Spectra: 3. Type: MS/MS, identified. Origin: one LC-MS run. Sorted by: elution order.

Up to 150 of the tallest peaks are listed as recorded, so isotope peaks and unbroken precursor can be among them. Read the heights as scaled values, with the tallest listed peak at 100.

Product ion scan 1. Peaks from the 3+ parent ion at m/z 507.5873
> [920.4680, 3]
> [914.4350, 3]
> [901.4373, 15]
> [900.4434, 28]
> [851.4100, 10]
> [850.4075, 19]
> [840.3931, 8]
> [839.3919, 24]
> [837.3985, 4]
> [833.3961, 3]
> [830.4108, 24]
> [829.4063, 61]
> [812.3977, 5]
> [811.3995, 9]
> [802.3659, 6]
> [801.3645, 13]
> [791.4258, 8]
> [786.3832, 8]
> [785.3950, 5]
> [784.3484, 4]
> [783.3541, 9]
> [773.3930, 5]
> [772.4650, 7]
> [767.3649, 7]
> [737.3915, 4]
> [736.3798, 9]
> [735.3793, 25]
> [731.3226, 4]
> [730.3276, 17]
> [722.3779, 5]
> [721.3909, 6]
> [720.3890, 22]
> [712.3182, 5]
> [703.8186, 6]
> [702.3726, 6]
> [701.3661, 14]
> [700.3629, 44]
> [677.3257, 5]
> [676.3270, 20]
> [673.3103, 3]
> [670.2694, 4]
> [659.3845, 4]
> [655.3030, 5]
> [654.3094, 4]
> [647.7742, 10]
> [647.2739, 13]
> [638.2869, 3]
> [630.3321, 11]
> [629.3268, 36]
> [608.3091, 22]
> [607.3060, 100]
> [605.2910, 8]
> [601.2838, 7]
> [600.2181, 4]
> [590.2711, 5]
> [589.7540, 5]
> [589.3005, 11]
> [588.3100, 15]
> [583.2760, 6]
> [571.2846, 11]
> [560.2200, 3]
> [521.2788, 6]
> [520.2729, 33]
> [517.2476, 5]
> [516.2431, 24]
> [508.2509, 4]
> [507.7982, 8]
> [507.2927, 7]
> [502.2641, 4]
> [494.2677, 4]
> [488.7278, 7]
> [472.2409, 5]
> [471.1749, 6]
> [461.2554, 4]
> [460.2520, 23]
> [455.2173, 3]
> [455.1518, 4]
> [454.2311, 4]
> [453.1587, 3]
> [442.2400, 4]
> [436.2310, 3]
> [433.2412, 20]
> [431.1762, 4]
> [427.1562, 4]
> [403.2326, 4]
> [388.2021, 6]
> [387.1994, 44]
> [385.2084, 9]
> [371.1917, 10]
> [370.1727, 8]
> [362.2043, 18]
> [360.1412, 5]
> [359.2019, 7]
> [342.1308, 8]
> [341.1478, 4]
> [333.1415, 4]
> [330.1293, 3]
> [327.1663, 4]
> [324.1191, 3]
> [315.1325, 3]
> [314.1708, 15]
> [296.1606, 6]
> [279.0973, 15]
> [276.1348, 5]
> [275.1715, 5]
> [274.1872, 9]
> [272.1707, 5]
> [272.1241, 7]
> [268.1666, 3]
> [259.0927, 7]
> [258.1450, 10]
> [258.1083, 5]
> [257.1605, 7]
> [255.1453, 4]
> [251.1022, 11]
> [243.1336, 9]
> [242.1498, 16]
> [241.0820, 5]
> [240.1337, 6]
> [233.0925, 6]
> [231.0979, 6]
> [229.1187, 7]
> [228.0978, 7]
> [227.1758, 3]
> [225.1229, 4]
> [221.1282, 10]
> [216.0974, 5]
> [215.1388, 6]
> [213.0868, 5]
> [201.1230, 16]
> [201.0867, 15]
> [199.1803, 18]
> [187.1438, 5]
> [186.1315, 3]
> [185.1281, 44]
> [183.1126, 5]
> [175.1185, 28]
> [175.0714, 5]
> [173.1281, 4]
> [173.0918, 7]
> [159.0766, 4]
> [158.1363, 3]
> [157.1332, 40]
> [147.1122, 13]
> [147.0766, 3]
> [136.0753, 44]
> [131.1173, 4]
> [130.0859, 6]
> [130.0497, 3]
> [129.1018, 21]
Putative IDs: {"LQETEEALSSASQK": "99%"}
Calculated mass: 1519.7366 Da
Share of listed intensity explained: 28%
Bonds covered: 12 of 13
Measured neutral mass: 1519.740 Da
Order not fixed by the main ion series: L1-Q2
Peak annotations:
607.3060 y6
520.2729 y5
720.3890 y7
608.3091 y6 M+1
129.1018 y1-18
433.2412 y4
362.2043 y3
730.3276 b6
242.1498 b2
147.1122 y1
801.3645 b7
589.3005 y6-18
258.1450 y2-17
371.1917 b3
783.3541 b7-18
791.4258 y8
342.1308 ETE-18 internal
257.1605 y2-18
601.2838 b5
173.0918 y3-17(2+)
721.3909 y7 M+1
583.2760 b5-18
521.2788 y5 M+1
802.3659 b7 M+1
130.0859 y1-17
275.1715 y2
472.2409 b4
360.1412 ETE internal
712.3182 b6-18
225.1229 b2-17
454.2311 b4-18
333.1415 SSAS internal
502.2641 y5-18
431.1762 TEEA internal
330.1293 EEA internal
455.2173 b4-17
920.4680 y9
Probably mixed in: LAEALEPDR [z=2] - y1 175.1185, b2 185.1281, b3 314.1708, b4 385.2084, y3 387.1994, y4 516.2431, y5 629.3268, y6 700.3629, y7 829.4063, y8 900.4434

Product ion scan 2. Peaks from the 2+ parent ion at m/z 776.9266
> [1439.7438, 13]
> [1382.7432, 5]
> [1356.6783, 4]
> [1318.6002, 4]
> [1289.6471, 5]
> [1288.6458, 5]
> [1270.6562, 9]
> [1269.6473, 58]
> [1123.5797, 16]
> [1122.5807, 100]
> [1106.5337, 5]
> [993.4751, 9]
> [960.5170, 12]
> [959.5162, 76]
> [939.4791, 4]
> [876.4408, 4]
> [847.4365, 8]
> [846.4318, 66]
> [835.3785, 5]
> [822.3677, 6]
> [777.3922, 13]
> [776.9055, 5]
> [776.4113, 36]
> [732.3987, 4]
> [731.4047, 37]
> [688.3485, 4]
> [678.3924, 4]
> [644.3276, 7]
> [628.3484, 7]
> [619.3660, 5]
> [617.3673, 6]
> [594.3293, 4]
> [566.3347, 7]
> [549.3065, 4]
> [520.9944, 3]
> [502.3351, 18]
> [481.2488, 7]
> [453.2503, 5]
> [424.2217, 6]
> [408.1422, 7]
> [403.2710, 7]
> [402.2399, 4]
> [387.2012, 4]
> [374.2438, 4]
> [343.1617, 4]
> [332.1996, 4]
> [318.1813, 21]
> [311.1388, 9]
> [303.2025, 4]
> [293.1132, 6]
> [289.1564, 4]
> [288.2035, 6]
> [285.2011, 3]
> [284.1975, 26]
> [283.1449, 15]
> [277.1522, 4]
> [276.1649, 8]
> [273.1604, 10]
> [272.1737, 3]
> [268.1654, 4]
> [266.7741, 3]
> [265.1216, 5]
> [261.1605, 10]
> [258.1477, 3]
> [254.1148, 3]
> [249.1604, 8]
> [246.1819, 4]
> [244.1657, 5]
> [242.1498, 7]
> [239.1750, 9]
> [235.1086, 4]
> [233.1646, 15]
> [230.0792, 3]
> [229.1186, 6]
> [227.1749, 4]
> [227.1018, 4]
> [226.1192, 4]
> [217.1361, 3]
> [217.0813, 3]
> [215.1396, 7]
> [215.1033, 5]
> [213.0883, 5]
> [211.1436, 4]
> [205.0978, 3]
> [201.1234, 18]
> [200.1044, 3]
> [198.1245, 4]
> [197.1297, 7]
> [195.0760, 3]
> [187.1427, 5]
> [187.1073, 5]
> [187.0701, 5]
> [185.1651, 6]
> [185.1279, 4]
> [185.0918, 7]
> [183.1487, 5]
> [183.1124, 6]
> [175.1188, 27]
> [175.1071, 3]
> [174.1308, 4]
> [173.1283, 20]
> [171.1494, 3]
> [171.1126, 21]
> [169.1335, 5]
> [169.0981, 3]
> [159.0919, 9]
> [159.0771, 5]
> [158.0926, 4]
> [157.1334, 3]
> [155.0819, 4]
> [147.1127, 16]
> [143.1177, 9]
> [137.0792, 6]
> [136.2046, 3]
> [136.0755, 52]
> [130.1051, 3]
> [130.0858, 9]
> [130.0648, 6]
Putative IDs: {"IGLFYLDNDLITR": "99%"}
Calculated mass: 1551.8297 Da
Share of listed intensity explained: 62%
Bonds covered: 11 of 12
Measured neutral mass: 1551.839 Da
Order not fixed by the main ion series: none
Peak annotations:
1122.5807 y9
959.5162 y8
846.4318 y7
1269.6473 y10
136.0755 immonium Y
731.4047 y6
175.1188 y1
284.1975 b3
318.1813 GLF internal
171.1126 b2
201.1234 LD-28 internal
502.3351 y4
1123.5797 y9 M+1
283.1449 FY-28 internal
233.1646 LF-28 internal
1439.7438 y12
960.5170 y8 M+1
261.1605 LF internal
1270.6562 y10 M+1
143.1177 a2
311.1388 FY internal
249.1604 YL-28 internal
847.4365 y7 M+1
276.1649 y2
197.1297 IT-18 internal
566.3347 a5
215.1396 IT internal
137.0792 immonium Y M+1
229.1186 LD internal
424.2217 LFY internal
617.3673 y5
187.1427 IT-28 internal
1382.7432 y11
158.0926 y1-17
343.1617 LDN internal
594.3293 b5
227.1749 LI internal
277.1522 YL internal
230.0792 DN internal
285.2011 b3 M+1

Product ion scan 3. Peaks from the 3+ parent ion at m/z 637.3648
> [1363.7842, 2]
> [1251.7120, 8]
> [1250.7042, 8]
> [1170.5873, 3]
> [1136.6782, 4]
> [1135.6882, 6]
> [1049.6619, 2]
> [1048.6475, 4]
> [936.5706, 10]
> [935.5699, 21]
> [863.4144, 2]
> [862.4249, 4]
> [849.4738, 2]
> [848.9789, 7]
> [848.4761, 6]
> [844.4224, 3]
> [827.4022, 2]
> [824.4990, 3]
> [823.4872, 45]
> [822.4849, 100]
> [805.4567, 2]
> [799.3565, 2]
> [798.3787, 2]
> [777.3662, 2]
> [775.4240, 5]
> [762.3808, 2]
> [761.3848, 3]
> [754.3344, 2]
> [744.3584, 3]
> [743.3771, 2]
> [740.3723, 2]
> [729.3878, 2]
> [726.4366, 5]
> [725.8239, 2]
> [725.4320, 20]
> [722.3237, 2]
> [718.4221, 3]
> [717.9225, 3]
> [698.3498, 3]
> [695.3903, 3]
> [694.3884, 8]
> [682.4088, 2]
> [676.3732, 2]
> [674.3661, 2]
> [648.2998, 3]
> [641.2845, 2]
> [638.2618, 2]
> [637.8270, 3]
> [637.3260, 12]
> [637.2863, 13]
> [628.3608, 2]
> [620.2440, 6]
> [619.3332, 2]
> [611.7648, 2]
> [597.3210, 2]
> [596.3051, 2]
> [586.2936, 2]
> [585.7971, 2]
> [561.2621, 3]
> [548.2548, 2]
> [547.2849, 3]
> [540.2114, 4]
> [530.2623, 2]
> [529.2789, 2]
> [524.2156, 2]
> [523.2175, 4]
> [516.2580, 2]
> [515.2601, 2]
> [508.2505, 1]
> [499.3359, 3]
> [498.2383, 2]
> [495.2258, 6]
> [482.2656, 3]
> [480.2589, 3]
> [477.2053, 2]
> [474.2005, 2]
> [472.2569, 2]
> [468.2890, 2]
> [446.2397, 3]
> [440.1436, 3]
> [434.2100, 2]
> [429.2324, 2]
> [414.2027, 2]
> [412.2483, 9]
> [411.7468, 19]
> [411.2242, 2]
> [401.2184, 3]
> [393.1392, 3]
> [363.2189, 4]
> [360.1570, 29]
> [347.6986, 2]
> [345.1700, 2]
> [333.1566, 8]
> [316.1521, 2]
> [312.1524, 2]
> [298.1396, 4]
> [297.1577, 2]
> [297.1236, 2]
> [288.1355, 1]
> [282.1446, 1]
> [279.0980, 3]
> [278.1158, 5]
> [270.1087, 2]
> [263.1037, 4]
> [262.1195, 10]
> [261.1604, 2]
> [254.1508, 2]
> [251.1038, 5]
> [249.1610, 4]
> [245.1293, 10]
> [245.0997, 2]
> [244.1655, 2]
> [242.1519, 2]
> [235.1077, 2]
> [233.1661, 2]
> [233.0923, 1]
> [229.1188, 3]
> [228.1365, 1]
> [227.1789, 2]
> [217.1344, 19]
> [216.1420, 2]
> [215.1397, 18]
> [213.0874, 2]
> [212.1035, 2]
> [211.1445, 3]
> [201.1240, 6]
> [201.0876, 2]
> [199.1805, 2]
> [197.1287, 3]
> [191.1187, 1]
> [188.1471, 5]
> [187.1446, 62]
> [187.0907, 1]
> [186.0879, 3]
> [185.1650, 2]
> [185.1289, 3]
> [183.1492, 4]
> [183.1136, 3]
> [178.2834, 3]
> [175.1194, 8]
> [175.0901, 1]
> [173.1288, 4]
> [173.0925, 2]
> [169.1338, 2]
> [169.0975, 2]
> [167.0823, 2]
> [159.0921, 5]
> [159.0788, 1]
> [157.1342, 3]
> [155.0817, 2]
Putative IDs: {"TLFNALDSILPPERPVK": "99%"}
Calculated mass: 1909.0673 Da
Share of listed intensity explained: 60%
Bonds covered: 10 of 16
Measured neutral mass: 1909.073 Da
Order not fixed by the main ion series: T1-L2, F3-N4, P12-E13, R14-K17
Peak annotations:
822.4849 y7
187.1446 a2
823.4872 y7 M+1
935.5699 y8
725.4320 y6
411.7468 y7(2+)
215.1397 b2
936.5706 y8 M+1
262.1195 FN internal
412.2483 y7(2+) M+1
333.1566 FNA internal
1250.7042 y11
1251.7120 y11 M+1
848.9789 y15(2+) M+1
1135.6882 y10
848.4761 y15(2+)
201.1240 SI internal
188.1471 a2 M+1
775.4240 b14-18(2+)
726.4366 y6 M+1
173.1288 SI-28 internal
298.1396 LDS-18 internal
363.2189 y6(2+)
862.4249 b8
183.1492 LP-28 internal
1048.6475 y9
446.2397 LFNA internal
197.1287 b2-18
185.1289 AL internal
229.1188 LD internal
499.3359 y4
157.1342 AL-28 internal
480.2589 PPER internal
186.0879 NA internal
547.2849 b5
844.4224 b8-18
211.1445 LP internal
718.4221 y13(2+) M+1
183.1136 SI-18 internal
717.9225 y13(2+)
316.1521 LDS internal
429.2324 LDSI internal
233.1661 LF-28 internal
216.1420 b2 M+1
1363.7842 y12
261.1604 LF internal
805.4567 y7-17
849.4738 y15(2+) M+2
529.2789 b5-18
468.2890 y8(2+)
682.4088 y12(2+)
530.2623 b5-17

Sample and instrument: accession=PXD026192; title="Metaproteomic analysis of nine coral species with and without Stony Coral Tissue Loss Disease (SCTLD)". Recorded for this sample: organism: Pseudodiploria clivosa; material: coral nubbin (tissue with skeleton). Protein digestion was performed with trypsin. Data were collected on Orbitrap Fusion Lumos.